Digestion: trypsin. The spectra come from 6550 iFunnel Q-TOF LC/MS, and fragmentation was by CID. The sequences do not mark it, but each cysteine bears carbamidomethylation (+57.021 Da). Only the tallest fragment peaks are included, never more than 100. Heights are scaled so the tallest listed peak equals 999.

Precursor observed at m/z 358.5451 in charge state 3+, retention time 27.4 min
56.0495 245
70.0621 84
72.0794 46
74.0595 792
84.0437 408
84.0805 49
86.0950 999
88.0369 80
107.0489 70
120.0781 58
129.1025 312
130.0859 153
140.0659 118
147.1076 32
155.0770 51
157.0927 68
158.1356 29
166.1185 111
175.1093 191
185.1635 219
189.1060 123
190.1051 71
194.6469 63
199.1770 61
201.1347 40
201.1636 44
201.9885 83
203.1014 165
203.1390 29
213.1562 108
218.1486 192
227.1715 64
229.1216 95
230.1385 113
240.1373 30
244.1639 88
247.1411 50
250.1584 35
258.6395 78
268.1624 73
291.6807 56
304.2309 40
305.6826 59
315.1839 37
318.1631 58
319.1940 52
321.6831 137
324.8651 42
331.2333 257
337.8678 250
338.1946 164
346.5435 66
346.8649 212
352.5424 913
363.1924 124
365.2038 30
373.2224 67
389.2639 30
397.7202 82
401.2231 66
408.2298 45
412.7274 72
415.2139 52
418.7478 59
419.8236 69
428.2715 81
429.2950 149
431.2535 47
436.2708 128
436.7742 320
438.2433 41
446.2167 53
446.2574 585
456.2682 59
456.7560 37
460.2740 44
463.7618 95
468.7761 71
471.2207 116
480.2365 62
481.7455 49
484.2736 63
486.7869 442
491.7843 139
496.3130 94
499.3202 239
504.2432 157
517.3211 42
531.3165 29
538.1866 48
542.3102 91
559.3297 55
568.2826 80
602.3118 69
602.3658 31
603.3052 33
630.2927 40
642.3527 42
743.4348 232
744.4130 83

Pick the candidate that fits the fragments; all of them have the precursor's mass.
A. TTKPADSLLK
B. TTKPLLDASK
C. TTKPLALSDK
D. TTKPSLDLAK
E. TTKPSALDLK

Option D, TTKPSLDLAK.

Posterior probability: 99%
Interpreted peaks: {"y1^2": 74.0595, "imm K-NH3": 84.0805, "imm L/I": 86.0950, "y1-H2O": 129.1025, "y1-NH3": 130.0859, "y3^2": 166.1185, "a2": 175.1093, "b2": 203.1014, "y2": 218.1486, "b6-H2O^2": 305.6826, "y3": 331.2333, "p-H2O^3": 352.5424, "b7-H2O^2": 363.1924, "y4": 446.2574, "y9^2": 486.7869, "y5-NH3": 542.3102, "y7": 743.4348}